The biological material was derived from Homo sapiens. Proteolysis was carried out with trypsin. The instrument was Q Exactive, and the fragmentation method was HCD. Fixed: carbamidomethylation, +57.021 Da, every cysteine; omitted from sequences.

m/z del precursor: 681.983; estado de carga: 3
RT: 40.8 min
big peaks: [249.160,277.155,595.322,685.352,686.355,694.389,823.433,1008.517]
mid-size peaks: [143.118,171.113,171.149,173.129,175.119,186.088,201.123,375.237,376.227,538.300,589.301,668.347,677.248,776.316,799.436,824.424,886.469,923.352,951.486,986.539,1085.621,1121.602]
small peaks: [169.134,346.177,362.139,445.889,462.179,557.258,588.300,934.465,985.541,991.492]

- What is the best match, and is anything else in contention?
  VADEM(ox)DVM(ox)LGQEVGYSIR 0.99

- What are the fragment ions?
  - y5, 595.322
- y6, 694.389
- y7, 823.433
- y9, 1008.517
- y1, 175.119
- y4, 538.300
- y8, 951.486
- y3, 375.237
- b6, 677.248
- b7, 776.316
- b2, 171.113
- b8, 923.352
- y10, 1121.602
- a2, 143.118
- internal-SI, 201.123
- internal-SI-CO, 173.129
- internal-GQ, 186.088
- internal-M(ox)DV, 362.139
- y8-NH3, 934.465
- y9-NH3, 991.492

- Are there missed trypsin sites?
  Missed sites: 0.

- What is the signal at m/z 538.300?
  The peak at m/z 538.300 is the ion y4, which here means the last 4 residues (YSIR), charge 1+.

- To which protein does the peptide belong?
  ATP-dependent RNA helicase DHX15 (DHX15, O43143), residues 205 to 222.

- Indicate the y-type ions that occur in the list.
  y1, y3, y4, y5, y6, y7, y8, y9 and y10.